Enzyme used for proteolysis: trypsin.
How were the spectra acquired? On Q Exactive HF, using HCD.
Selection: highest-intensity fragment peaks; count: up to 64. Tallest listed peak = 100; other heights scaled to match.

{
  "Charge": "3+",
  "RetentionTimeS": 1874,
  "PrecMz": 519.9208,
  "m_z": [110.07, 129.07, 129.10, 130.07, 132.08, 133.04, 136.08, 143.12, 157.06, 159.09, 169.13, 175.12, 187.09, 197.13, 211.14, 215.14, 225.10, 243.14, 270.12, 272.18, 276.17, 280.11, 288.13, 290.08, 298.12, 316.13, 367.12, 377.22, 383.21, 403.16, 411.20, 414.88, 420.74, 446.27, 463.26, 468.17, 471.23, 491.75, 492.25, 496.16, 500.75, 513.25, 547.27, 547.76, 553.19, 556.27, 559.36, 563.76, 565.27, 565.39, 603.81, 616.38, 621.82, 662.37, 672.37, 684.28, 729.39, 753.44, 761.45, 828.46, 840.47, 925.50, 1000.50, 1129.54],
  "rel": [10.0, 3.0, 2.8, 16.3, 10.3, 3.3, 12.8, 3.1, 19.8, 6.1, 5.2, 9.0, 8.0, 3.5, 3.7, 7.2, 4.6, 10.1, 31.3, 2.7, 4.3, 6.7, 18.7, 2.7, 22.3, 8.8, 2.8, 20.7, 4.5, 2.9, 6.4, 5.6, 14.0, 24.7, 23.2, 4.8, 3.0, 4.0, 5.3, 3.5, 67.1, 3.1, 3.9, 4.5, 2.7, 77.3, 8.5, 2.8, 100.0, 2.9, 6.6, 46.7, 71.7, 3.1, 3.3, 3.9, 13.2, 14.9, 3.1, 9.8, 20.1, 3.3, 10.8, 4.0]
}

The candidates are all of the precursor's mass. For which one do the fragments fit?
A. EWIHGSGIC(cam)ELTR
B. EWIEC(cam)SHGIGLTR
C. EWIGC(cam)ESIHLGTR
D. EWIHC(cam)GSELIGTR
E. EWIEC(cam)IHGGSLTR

Answer B: EWIEC(cam)SHGIGLTR. Matched ions (b and y): 6 for A, 15 for B, 7 for C, 8 for D and 10 for E.

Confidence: 99%
Ion assignments: {"y_1+": 175.12, "y_2+": 276.17, "y_4+": 446.27, "y_5+": 559.36, "y_6+": 616.38, "y_7+": 753.44, "y_7++": 377.22, "y_8+": 840.47, "y_8++": 420.74, "y_9+": 1000.50, "y_9++": 500.75, "y_10+": 1129.54, "y_10++": 565.27, "y_11++": 621.82, "y_11+++": 414.88, "b_2+": 316.13, "y_9-H2O++": 491.75, "y_10-H2O++": 556.27, "b_2-H2O+": 298.12, "b_3-H2O+": 411.20, "a_2+": 288.13, "int. LT-H2O": 197.13, "int. LT": 215.14, "int. SH": 225.10, "int. IE": 243.14, "int. EC(cam)": 290.08, "int. IEC(cam)": 403.16, "Imm-H": 110.07, "Imm-C(cam)": 133.04, "Imm-W": 159.09}